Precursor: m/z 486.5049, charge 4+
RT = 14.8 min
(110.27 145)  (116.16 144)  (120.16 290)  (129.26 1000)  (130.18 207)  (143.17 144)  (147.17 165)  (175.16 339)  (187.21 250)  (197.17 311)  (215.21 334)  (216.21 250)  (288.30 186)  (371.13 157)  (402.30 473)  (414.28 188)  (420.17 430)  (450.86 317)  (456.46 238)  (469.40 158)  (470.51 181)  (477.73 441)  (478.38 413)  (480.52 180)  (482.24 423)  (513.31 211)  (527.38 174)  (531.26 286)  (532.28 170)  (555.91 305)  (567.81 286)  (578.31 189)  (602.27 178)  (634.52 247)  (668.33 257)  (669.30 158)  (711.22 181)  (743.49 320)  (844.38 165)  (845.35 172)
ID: ELSKLDFHKDQAENLR (99%)
Monoisotopic mass: 1941.9908 Da | Precursor mass error: -0.2 ppm | Bonds covered: 10 of 15 | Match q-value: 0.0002 | Protein: Replication factor C subunit 3 (RfC38, Q7KLW6) | Position in protein: 51-66 | Taxon: Drosophila melanogaster | Neutral mass: 1941.990 Da | Residues the ladder does not order: E1-L2, S3-K4, L5-D6, H8-K9, D10-Q11
Annotation: 110.27 Imm-H, 120.16 Imm-F, 175.16 y1, 215.21 a2, 288.30 y2, 371.13 y9 3+, 402.30 y3, 420.17 y10 3+, 482.24 precursor-H2O 4+, 513.31 y4-H2O, 531.26 y4, 555.91 y9 2+, 567.81 y14 3+, 602.27 y5, 668.33 b6-H2O, 743.49 y12 2+, 845.35 y7

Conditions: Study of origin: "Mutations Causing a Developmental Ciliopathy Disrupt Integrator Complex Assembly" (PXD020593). The study's record names Drosophila melanogaster and Homo sapiens. Conditions of this sample: strain: S2. The digest was prepared with trypsin. The instrument in this experiment was Orbitrap Fusion. Expect fragment mass errors of up to 0.5 m/z.